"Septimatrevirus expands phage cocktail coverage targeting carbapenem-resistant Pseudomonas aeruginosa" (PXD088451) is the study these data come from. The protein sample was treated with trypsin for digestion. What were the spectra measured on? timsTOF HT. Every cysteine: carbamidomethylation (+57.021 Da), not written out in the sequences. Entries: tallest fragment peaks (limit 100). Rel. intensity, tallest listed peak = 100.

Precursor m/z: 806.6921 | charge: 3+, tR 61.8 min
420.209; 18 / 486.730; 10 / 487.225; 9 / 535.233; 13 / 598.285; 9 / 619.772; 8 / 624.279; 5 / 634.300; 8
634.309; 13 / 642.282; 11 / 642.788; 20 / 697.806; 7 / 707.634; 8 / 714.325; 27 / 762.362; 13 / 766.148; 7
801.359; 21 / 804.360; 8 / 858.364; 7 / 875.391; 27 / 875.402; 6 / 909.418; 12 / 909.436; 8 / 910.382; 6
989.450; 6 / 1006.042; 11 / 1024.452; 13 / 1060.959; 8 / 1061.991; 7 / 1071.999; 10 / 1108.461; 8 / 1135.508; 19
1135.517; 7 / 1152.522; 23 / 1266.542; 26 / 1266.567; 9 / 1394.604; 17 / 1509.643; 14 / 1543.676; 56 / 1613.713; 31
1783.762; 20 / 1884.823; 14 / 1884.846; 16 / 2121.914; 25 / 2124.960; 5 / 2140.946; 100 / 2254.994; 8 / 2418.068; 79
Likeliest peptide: YNPDKDAAPYMQDFQVDTN(deam)GK (prob. 95%)
Elemental formula: C105H152N26O38S
Theoretical neutral mass: 2417.0482 Da
Precursor error: +2.6 ppm
Explained intensity: 67%
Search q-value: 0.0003
Stretches of unproven order: P3-A7, T18-K21
Annotated peaks:
420.21	y4
486.73	b9 2+
535.23	y5
598.29	int PDKDAA
634.30	y6
642.28	y11 2+
697.81	b12 2+
714.33	y19 3+
762.36	y7
804.36	b7
858.36	b8-NH3
875.39	b8
909.44	y8
1024.45	y9
1135.51	b10
1152.52	y10
1266.54	b11
1394.60	b12
1509.64	b13
1543.68	y13
1783.76	y16-NH3
2140.95	y19
2254.99	y20
2418.07	prec